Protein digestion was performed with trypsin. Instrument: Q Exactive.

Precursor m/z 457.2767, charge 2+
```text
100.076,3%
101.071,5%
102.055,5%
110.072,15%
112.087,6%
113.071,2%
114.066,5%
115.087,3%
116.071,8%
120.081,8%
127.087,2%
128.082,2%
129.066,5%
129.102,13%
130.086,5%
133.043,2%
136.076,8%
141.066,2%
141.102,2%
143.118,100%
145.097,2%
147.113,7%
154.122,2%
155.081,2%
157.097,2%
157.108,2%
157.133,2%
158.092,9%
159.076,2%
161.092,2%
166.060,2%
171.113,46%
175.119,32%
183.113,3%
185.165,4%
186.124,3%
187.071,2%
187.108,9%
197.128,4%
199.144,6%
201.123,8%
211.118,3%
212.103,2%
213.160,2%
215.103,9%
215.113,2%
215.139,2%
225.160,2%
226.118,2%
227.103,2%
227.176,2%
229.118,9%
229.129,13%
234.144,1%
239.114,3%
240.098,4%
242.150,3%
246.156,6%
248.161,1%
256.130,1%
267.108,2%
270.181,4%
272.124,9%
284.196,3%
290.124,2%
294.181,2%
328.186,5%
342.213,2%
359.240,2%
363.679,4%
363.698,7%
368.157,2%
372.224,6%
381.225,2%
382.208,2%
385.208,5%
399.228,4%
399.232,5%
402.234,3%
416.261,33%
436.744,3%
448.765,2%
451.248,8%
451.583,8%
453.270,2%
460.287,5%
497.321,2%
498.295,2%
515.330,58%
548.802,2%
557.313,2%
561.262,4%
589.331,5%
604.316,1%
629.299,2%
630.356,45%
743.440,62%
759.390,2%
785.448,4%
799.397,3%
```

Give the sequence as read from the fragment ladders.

The precursor is at m/z 457.2767, its charge is 2+, and its neutral mass is 912.539 Da.

Start at 19.018 (water plus a proton) and follow the y series from the C-terminus:
y1 175.119: +156.101 = R
y2 246.156: +71.037 = A
y3 359.240: +113.084 = L/I
y4 416.261: +57.021 = G
y5 515.330: +99.069 = V
y6 630.356: +115.026 = D
y7 743.440: +113.084 = L/I
Difference between MH+ and the last y ion: 170.11 = a mass that would fit A + V, or G + L/I

Here is the b series, read from the N-terminus and starting from a proton (1.007):
b2 171.113: +170.106 = a mass that would fit A + V, or G + L/I
b3 284.196: +113.083 = L/I
b4 399.228: +115.032 = D
b5 498.295: +99.067 = V

So far the sequence reads <gap 170.106>LDVGLAR, with masses in place of the unread parts. Read L as L or I.

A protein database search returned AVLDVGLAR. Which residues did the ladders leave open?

170.106: AV, 170.106 by calculation
The peptide's calculated mass is 912.539 Da.

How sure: 99%
Assignments: y1+ 175.119 | y2+ 246.156 | y3+ 359.240 | y4+ 416.261 | y5+ 515.330 | y6+ 630.356 | y7+ 743.440 | y7++ 372.224 | b2+ 171.113 | b3+ 284.196 | b4+ 399.228 | b5+ 498.295 | y1-H2O+ 157.108 | y1-NH3+ 158.092 | y2-NH3+ 229.129 | y3-NH3+ 342.213 | y4-NH3+ 399.232 | a2+ 143.118 | precursor-NH3++ 448.765 | int. VG-CO 129.102 | int. VG 157.097 | int. VL-CO 185.165 | int. DV-CO 187.108 | int. LD-CO 201.123 | int. VL 213.160 | int. DV 215.103 | int. LD 229.118 | int. GLA 242.150 | int. VGL 270.181 | int. DVG 272.124 | int. VLD 328.186 | int. LDVG 385.208 | imm(R-NH3) 112.087